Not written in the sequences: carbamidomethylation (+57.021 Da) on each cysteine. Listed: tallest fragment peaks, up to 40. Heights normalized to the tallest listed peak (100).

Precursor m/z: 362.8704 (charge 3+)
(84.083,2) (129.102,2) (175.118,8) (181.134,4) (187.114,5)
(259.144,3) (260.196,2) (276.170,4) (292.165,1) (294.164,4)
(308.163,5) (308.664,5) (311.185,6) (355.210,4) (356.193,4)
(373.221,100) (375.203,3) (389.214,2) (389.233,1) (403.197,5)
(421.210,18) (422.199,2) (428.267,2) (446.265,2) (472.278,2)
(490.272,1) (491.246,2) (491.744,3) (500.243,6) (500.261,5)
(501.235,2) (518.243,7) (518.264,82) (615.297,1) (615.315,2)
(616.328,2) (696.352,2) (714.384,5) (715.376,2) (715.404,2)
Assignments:
175.118 y1 +R
276.170 y2 +T
373.221 y3 +P
187.114 y3 2+
292.165 b2 +KY
421.210 b3 +E
518.264 b4 +P
615.315 b5 +P
308.163 b5 2+
714.384 b6 +V
259.144 y2-NH3
355.210 y3-H2O
356.193 y3-NH3
389.214 y7-H2O 2+
403.197 b3-H2O
500.261 b4-H2O
501.235 b4-NH3
490.272 a4
Candidates, best first:
1) KYEPPVPTR (prob. 99%)
Mods: none; Elemental formula: C50H79N13O14; Calculated monoisotopic mass: 1085.5869 Da; Precursor mass error: +2.2 ppm; Matched intensity: 81%; From protein: 26S proteasome regulatory subunit 4 (PSMC1, P62191); Position in protein: 24-32; Protein's organism: Homo sapiens; Observed mass: 1085.589 Da

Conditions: Biological source: Homo sapiens. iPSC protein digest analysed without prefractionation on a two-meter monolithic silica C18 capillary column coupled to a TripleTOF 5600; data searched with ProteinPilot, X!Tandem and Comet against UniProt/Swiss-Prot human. Recorded for this sample: strain: 414C2 induced pluripotent stem cell line; material: cells. Peptides were produced with trypsin as the protease. Instrument: TripleTOF 5600.